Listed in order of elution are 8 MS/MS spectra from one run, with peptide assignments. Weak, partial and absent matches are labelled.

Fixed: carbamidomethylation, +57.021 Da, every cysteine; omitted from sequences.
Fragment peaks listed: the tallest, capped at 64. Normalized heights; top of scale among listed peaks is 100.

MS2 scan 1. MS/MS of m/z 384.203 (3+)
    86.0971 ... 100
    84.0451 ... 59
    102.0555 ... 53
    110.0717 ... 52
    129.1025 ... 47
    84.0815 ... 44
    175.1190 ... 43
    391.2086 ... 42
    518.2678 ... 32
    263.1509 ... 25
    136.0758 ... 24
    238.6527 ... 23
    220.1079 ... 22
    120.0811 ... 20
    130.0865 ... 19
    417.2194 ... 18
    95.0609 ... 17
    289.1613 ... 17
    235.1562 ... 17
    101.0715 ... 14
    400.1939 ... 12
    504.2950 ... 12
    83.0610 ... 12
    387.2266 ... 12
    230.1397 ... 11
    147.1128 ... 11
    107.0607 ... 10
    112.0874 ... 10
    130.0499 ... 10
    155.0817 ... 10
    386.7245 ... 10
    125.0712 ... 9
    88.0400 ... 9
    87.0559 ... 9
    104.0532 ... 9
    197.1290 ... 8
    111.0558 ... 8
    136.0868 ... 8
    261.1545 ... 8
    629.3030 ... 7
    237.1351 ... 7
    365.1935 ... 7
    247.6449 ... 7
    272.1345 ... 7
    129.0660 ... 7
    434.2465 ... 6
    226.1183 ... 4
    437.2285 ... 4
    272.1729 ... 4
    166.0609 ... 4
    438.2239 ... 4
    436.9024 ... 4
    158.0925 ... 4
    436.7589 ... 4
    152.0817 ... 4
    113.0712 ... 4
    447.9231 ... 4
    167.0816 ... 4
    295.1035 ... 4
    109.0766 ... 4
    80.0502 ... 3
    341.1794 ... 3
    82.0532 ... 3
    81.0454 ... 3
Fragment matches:
86.10	immonium L/I
84.05	immonium E-H2O
102.06	immonium E
110.07	immonium H
175.12	y1
391.21	b3
518.27	y4
263.15	b2
417.22	y3
289.16	y2
235.16	a2
101.07	immonium Q
400.19	y3-NH3
504.30	b4
112.09	immonium R-NH3
87.06	immonium N
629.30	y5-H2O
272.13	y2-NH3
158.09	y1-NH3
Rank 1: (+26.02)-VHQLETQNR (likely)

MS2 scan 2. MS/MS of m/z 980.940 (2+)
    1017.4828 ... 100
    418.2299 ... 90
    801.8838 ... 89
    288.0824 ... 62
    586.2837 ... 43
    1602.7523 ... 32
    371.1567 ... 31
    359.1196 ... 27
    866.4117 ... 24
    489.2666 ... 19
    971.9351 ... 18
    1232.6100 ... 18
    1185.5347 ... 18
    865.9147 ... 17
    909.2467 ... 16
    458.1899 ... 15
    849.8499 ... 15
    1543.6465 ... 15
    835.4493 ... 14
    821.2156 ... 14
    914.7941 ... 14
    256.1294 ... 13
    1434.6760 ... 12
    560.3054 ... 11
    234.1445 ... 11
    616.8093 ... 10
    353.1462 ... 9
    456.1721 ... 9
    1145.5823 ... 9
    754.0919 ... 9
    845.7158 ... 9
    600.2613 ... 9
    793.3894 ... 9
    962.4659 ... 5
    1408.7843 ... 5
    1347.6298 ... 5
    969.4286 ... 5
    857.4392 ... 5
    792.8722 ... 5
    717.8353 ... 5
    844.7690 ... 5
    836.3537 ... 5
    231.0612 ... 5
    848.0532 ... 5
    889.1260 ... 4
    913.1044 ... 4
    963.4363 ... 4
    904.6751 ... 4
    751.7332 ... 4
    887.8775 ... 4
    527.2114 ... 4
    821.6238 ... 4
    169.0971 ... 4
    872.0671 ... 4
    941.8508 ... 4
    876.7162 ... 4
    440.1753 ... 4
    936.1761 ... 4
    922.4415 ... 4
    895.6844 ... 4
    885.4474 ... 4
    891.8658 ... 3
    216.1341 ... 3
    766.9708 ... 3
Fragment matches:
1017.48	y11
418.23	y4
801.88	y17(2+)
288.08	b3
586.28	internal-PASDSK
1602.75	y17
371.16	internal-PASD
359.12	b4
866.41	y19(2+) iso1
489.27	y5
971.94	precursor-H2O(2+)
1232.61	y13
865.91	y19(2+)
458.19	internal-PASDS
1543.65	b17
256.13	internal-PAS
1434.68	y15
560.31	y6
234.14	y2
616.81	y13(2+)
456.17	b5
1145.58	y12
1347.63	y14
792.87	y17-H2O(2+)
717.84	y15(2+)
231.06	b2
527.21	b6
169.10	internal-AP
216.13	y2-H2O
Rank 1: (+27.99)-SDGAPASDSKPGSSEAAPSSK (toss-up); S(+27.99)DGAPASDSKPGSSEAAPSSK (long shot)
The peaks do not settle the modification site.

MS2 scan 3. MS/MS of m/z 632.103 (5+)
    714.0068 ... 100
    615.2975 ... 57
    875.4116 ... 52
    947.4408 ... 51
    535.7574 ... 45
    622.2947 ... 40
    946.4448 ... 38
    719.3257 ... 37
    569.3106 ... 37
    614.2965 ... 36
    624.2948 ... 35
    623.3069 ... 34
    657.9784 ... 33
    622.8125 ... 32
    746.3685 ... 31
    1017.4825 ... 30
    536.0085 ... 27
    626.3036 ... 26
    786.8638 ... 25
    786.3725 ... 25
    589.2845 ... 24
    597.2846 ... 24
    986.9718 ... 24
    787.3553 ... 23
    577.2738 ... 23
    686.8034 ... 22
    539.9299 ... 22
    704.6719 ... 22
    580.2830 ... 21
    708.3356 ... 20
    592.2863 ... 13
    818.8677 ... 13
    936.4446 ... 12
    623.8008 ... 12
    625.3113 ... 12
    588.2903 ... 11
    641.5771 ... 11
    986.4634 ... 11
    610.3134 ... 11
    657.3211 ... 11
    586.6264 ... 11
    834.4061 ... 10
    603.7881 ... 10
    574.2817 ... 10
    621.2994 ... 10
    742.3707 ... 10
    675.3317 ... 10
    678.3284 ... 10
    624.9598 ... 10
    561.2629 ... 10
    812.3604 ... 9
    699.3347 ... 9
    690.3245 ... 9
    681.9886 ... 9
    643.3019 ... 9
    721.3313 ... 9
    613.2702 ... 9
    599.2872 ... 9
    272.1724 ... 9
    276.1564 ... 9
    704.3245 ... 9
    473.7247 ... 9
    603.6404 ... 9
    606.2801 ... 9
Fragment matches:
714.01	y21(3+)
615.30	y12(2+)
875.41	b9
947.44	y9
946.44	b10
624.29	y18(3+)
657.98	y19(3+)
746.37	b8
1017.48	b11
589.28	y5
986.97	y19(2+) iso1
986.46	y19(2+)
657.32	b7-H2O
574.28	b6
675.33	b7
690.32	y6
643.30	b20(3+)
721.33	b16-NH3(2+)
276.16	y2
473.72	b10(2+)
Rank 1: KGEGTTTAEAAPATGS(+27.99)KPDEPGKAGETPSEEK (long shot); KGEGTTTAEAAPATGSK(+27.99)PDEPGKAGETPSEEK (long shot); KGEGTTTAEAAPAT(+27.99)GSKPDEPGKAGETPSEEK (long shot)
The peaks do not settle the modification site.

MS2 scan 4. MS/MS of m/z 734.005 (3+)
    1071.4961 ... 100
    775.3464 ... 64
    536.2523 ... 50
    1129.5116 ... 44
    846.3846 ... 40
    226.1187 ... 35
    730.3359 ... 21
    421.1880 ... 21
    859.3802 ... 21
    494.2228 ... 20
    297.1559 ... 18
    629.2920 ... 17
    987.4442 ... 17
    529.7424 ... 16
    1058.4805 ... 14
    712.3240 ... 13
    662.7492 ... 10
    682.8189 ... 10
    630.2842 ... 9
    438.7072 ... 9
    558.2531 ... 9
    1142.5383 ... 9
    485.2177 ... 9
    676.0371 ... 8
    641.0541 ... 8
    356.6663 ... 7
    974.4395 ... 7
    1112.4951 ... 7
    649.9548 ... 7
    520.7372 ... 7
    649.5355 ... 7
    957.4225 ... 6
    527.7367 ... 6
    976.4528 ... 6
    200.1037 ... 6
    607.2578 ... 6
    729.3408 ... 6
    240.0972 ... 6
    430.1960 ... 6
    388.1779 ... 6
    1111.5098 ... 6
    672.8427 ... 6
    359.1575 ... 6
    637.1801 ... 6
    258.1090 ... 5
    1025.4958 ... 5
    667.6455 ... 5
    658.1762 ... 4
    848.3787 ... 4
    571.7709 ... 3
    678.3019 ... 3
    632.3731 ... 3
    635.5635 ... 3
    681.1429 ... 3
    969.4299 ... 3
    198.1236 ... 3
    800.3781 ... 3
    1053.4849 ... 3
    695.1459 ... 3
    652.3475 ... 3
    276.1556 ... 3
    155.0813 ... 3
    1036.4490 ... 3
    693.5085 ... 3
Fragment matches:
1071.50	y10
775.35	y7
536.25	y10(2+)
1129.51	b12
846.38	y8
226.12	internal-PQ
730.34	b8
421.19	b9-H2O(2+)
859.38	b9
494.22	b10(2+)
297.16	b3-H2O
629.29	b7
987.44	b10
529.74	b11(2+)
1058.48	b11
712.32	b8-H2O
558.25	b6
1142.54	y11
485.22	b10-H2O(2+)
356.67	b8-H2O(2+)
974.44	y9
1112.50	b12-NH3
520.74	b11-H2O(2+)
957.42	y9-NH3
527.74	y10-NH3(2+)
200.10	internal-QA
607.26	y5
240.10	internal-EQ-H2O
430.20	b9(2+)
388.18	y7(2+)
1111.51	b12-H2O
359.16	internal-TEQ
258.11	internal-EQ
571.77	y11(2+)
678.30	y6
969.43	b10-H2O
198.12	internal-PQ-CO
1053.48	y10-H2O
276.16	y2
1036.45	y21(2+)
Rank 1: KGEGDAATEQAAPQAPAS(+27.99)SEEK (toss-up); KGEGDAATEQAAPQAPASS(+27.99)EEK (toss-up)
The peaks do not settle the modification site.

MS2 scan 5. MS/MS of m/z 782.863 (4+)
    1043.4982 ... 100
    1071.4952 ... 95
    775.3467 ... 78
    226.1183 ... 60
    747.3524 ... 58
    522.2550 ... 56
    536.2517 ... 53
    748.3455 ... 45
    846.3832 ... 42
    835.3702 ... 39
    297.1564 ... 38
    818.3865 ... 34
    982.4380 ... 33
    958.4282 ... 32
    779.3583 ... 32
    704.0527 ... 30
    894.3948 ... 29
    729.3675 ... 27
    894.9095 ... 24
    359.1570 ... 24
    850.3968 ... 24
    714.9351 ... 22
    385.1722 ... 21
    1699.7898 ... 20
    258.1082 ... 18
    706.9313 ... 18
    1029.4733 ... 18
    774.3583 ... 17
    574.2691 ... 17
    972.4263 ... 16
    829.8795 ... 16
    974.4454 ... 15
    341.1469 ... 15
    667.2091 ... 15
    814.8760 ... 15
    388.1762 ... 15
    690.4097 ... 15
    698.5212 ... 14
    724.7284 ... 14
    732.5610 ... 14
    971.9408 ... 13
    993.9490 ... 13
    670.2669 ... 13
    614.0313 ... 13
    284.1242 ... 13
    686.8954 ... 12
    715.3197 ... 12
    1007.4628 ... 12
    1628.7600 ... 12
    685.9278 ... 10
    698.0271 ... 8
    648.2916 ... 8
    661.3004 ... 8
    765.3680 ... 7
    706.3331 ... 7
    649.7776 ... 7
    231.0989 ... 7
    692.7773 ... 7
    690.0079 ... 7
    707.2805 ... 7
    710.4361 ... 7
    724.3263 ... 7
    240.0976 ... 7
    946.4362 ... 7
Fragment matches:
1071.50	y10
775.35	y7
536.25	y10(2+)
846.38	y8
297.16	internal-APQ
958.43	b19(2+)
779.36	b16(2+)
894.39	b18(2+)
359.16	b4
385.17	internal-GETP
258.11	b3
1029.47	b21(2+)
829.88	b17(2+)
974.45	y9
341.15	b4-H2O
388.18	y7(2+)
993.95	b20(2+)
284.12	internal-PAS(+27.99)
240.10	b3-H2O
Rank 1: AGETPSEEKKGEGDAATEQAAPQAPAS(+27.99)SEEK (long shot); AGETPSEEKKGEGDAATEQAAPQAPASS(+27.99)EEK (long shot)
The peaks do not settle the modification site.

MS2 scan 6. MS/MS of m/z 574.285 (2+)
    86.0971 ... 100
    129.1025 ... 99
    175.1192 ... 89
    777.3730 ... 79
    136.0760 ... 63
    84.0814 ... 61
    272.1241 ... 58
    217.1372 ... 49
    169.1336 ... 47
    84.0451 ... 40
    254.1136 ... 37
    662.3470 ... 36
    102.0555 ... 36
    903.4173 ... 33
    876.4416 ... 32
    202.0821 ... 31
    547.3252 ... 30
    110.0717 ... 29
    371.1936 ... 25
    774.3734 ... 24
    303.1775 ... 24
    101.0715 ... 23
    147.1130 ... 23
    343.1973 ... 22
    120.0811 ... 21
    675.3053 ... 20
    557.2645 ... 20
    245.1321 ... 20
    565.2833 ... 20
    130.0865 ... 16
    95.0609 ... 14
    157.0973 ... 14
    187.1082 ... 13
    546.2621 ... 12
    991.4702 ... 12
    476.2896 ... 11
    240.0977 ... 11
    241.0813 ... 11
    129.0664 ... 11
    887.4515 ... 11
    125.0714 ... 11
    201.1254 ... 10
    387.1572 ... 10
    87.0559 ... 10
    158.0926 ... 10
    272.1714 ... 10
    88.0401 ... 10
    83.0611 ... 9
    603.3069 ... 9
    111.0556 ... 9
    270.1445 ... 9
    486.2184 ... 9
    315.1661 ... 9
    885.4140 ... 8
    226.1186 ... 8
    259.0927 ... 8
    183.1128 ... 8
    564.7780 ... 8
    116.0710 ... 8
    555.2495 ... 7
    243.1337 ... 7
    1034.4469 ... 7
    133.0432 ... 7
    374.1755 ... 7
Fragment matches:
86.10	immonium L/I
129.10	a1
175.12	y1
777.37	y7
84.08	immonium K-NH3
272.12	b2
254.11	b2-H2O
662.35	y6
876.44	y8
547.33	y5
371.19	b3
343.20	a3
565.28	precursor-H2O(2+)
157.10	b1
991.47	y9
201.13	internal-LS
158.09	y1-NH3
88.04	immonium D
486.22	b4
183.11	internal-LS-H2O
Rank 1: (+27.99)-KDVDDATLSR (likely); K(+27.99)DVDDATLSR (long shot)
The peaks do not settle the modification site.

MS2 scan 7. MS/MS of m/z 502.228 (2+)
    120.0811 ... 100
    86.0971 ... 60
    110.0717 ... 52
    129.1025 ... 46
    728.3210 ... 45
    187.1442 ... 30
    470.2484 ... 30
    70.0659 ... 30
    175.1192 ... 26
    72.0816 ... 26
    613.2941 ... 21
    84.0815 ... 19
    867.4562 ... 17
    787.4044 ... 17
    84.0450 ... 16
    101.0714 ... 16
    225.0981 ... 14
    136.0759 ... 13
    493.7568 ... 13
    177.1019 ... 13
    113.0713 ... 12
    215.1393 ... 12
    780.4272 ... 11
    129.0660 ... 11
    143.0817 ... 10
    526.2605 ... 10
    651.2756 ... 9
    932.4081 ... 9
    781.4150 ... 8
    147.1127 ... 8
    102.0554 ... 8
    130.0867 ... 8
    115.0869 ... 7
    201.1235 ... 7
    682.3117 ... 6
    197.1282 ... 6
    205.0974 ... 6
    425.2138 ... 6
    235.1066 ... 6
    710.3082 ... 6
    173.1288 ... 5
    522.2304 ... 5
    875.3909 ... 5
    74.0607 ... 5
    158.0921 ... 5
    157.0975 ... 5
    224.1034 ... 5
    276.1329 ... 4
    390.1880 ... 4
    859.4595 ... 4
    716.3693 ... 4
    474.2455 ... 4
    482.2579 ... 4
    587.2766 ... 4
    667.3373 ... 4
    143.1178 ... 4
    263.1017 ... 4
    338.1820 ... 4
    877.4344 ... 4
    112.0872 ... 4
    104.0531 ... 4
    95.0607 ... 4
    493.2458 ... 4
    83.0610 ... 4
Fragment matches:
120.08	immonium F
728.32	y6
175.12	y1
613.29	y5
101.07	a2
136.08	immonium Y
129.07	b2
526.26	y4
932.41	y8
425.21	y3
710.31	y6-H2O
875.39	y7
74.06	immonium T
158.09	y1-NH3
276.13	b3
338.18	y2
112.09	immonium R-NH3
Rank 1: AGFS(+27.99)STSYR (very likely)
Order not shown by the fragments: none

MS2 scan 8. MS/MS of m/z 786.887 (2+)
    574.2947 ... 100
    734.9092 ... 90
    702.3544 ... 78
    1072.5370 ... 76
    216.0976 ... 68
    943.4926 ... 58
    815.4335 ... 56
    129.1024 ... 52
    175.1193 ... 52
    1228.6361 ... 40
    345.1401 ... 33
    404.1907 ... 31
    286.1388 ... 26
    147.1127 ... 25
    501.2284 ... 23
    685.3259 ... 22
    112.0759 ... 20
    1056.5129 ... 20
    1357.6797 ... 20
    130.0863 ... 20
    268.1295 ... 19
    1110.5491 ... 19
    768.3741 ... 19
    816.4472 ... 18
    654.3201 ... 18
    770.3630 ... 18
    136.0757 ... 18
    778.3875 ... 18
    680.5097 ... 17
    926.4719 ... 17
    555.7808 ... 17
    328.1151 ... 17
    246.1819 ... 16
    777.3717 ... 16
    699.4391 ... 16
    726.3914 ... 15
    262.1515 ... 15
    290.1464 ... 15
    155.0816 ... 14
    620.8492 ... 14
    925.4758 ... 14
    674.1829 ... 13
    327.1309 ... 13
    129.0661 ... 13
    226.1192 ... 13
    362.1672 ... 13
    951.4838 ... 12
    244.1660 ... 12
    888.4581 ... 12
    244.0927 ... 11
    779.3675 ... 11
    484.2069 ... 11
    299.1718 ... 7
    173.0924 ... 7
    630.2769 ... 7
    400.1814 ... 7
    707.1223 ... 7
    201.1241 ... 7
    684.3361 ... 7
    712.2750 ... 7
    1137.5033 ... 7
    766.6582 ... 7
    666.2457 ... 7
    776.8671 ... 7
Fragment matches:
574.29	y5
702.35	y6
1072.54	y9
216.10	b2
943.49	y8
815.43	y7
175.12	y1
1228.64	y10
345.14	b3
404.19	y3
286.14	internal-EK(+27.99)
501.23	b4
685.33	y6-NH3
1056.51	b9
1357.68	y11
268.13	internal-EK(+27.99)-H2O
926.47	y8-NH3
328.12	b3-NH3
290.15	y2
925.48	y8-H2O
327.13	b3-H2O
244.09	internal-NE
484.21	b4-NH3
299.17	internal-LQG
630.28	b5
400.18	internal-NEK(+27.99)
684.34	y6-H2O
Rank 1: TNEK(+27.99)EQLQGLNDR (very likely)
Order not shown by the fragments: T1-N2

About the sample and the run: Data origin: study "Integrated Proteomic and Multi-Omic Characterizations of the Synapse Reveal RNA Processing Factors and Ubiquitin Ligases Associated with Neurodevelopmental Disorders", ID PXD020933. Organisms in this study: Homo sapiens and Mus musculus. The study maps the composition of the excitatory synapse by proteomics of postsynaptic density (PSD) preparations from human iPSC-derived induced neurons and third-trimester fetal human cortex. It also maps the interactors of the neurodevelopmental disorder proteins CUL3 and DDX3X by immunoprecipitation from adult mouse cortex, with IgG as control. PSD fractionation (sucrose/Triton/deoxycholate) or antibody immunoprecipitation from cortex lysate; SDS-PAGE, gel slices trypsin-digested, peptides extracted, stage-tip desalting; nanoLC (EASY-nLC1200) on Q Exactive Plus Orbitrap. Experimental condition: strain: hiPSC-derived induced neurons; material: induced neurons; time: 3 weeks; extract: postsynaptic density fraction. Digest: trypsin. The fragmentation method was HCD.